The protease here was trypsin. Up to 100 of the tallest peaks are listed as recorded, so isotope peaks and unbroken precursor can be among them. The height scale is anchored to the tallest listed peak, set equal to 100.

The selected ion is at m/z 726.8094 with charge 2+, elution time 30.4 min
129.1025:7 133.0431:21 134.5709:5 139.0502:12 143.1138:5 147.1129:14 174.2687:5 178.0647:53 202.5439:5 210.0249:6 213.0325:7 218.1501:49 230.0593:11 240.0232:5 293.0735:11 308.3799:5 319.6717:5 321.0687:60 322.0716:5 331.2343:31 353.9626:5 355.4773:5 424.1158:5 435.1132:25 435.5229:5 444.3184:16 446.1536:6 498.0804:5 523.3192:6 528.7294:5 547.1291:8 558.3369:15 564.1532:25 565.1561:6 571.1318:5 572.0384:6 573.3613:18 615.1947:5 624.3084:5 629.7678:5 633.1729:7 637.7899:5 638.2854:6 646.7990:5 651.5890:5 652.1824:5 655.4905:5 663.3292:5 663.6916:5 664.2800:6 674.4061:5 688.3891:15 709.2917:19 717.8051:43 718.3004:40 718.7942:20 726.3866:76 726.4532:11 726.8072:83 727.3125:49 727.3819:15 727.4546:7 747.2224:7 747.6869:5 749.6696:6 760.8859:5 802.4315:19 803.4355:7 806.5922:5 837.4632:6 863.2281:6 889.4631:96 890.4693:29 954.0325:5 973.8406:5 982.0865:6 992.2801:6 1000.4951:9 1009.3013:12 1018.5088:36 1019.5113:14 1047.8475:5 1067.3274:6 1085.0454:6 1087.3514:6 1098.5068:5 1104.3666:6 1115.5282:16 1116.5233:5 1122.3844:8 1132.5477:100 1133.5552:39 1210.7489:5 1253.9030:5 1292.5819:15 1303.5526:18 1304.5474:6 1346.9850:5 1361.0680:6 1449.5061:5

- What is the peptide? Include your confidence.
  1. C(+57.02)C(+57.02)NESNDELLAK (almost certain, 99%)

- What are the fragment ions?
    129.1025 y1-H2O
  133.0431 a1
  147.1129 y1
  218.1501 y2
  293.0735 a2
  321.0687 b2
  322.0716 b2 isotope
  331.2343 y3
  435.1132 b3
  444.3184 y4
  446.1536 internal ESND
  547.1291 b4-NH3
  564.1532 b4
  565.1561 b4 isotope
  573.3613 y5
  633.1729 b5-H2O
  637.7899 y11-H2O 2+
  638.2854 y11-NH3 2+
  646.7990 y11 2+
  688.3891 y6
  717.8051 precursor-H2O 2+
  718.3004 precursor-H2O 2+ isotope
  726.8072 precursor 2+
  727.3125 precursor 2+ isotope
  747.2224 b6-H2O
  802.4315 y7
  803.4355 y7 isotope
  863.2281 b7-NH3
  889.4631 y8
  890.4693 y8 isotope
  992.2801 b8-NH3
  1000.4951 y9-H2O
  1009.3013 b8
  1018.5088 y9
  1019.5113 y9 isotope
  1104.3666 b9-H2O
  1115.5282 y10-NH3
  1116.5233 y10-NH3 isotope
  1122.3844 b9
  1132.5477 y10
  1133.5552 y10 isotope
  1292.5819 y11

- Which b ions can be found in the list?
  b2, b3, b4, b8 and b9.

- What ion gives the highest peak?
  m/z 1132.5477 corresponds to y10, i.e. the last 10 residues (NESNDELLAK), charge 1+.

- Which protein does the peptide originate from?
  Ferredoxin, iron-sulfur cluster-binding protein (fdx1, A0A916KLL7), residues 62 to 73.

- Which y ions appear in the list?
  y1, y2, y3, y4, y5, y6, y7, y8, y9, y10 and y11.